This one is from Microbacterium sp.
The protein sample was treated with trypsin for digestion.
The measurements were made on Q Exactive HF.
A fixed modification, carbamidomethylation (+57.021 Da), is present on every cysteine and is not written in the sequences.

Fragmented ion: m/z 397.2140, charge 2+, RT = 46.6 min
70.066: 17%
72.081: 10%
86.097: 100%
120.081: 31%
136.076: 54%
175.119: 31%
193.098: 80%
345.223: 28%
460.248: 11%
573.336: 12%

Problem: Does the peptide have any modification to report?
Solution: No.

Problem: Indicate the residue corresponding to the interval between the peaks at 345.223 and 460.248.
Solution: Delta = 115.025; match: aspartate (D) (residue mass 115.027).

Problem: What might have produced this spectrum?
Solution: GYLDGLR (high)

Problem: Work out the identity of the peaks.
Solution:
- 86.097: immonium L/I
- 136.076: immonium Y
- 175.119: y1
- 193.098: a2
- 345.223: y3
- 460.248: y4
- 573.336: y5

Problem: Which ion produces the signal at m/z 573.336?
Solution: The ion at m/z 573.336 is y5, corresponding to the last 5 residues (LDGLR), charge 1+.

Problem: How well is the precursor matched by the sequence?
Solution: The deviation from the calculated m/z of 397.2138 is +0.6 ppm.